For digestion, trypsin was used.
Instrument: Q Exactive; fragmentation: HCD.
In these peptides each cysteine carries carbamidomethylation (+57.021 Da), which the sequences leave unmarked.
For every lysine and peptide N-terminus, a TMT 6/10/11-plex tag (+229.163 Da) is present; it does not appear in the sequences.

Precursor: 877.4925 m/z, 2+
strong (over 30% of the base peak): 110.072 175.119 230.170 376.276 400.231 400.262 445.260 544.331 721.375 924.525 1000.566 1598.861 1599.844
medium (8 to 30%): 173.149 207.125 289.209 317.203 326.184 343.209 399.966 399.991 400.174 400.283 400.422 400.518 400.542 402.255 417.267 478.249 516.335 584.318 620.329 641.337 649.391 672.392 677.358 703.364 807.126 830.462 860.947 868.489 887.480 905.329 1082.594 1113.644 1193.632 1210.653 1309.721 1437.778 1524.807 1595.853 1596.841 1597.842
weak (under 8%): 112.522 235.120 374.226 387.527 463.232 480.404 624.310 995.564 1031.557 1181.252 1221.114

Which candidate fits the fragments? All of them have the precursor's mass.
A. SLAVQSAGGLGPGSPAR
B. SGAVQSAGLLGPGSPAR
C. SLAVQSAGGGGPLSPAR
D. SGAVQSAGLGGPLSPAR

SGAVQSAGLLGPGSPAR, listed as B. Matched b and y ions per candidate: 8 for A, 19 for B, 5 for C and 16 for D.

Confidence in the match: firm
Peak assignments: y1 175.119 | y3 343.209 | y6 584.318 | y7 641.337 | y10 924.525 | y11 995.564 | y12 1082.594 | y13 1210.653 | y14 1309.721 | y16 1437.778 | b1 317.203 | b2 374.226 | b3 445.260 | b4 544.331 | b5 672.392 | b7 830.462 | b8 887.480 | b9 1000.566 | b10 1113.644 | y3-NH3 326.184 | y7-NH3 624.310 | y13-NH3 1193.632 | a1 289.209 | a3 417.267 | a4 516.335 | precursor-H2O++ 868.489 | whole tag 230.170